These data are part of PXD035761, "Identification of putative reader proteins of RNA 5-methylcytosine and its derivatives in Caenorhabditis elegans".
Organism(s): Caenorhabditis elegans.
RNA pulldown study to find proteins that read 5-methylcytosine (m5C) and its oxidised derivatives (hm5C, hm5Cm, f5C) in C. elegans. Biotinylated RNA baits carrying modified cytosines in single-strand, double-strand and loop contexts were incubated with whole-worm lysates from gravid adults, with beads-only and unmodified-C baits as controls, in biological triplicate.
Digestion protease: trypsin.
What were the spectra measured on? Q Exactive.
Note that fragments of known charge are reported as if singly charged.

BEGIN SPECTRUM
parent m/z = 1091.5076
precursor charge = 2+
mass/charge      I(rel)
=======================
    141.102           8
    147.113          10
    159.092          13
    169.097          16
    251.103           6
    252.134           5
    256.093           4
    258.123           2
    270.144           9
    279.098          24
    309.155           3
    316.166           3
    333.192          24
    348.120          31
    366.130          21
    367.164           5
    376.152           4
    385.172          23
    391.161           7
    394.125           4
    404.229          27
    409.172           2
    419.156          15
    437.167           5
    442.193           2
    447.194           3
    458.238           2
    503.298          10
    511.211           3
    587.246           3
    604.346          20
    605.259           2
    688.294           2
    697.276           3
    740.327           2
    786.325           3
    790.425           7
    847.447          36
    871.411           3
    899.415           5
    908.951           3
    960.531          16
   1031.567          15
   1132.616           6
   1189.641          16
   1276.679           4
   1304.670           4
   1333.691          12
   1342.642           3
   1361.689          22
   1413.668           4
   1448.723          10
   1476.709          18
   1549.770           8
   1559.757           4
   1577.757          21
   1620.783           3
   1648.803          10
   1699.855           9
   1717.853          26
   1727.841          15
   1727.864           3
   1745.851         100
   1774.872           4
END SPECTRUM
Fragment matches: 147.113 y1 +K, 333.192 y2 +W, 404.229 y3 +A, 503.298 y4 +V, 604.346 y5 +T, 790.425 y6 +W, 847.447 y7 +G, 960.531 y8 +L, 1031.567 y9 +A, 1132.616 y10 +T, 1189.641 y11 +G, 1304.670 y12 +S(fo), 1361.689 y13 +G, 1476.709 y14 +D, 1577.757 y15 +T, 1648.803 y16 +A, 1745.851 y17 +P, 908.951 y18^2 +A, 279.098 b2 +YD, 366.130 b3 +S, 437.167 b4 +A, 605.259 b6 +PA, 316.166 y2-17, 1559.757 y15-18, 1727.841 y17-18, 348.120 b3-18, 419.156 b4-18, 587.246 b6-18, 688.294 b7-18, 251.103 a2, 409.172 a4, 141.102 int(AP-28), 169.097 int(AP), 252.134 int(PAT-18), 258.123 int(AW), 270.144 int(PAT), 385.172 int(PATD), 442.193 int(PATDG), 458.238 int(LGWT), 159.092 imm. W
Likeliest peptide: YDSAPATDGS(fo)GTALGWTVAWK
Est. probability: 80%
Not ruled out: YDSAPAT(fo)DGSGTALGWTVAWK (5%)
Protein match: Streptavidin (P22629)
Measured neutral mass: 2181.001 Da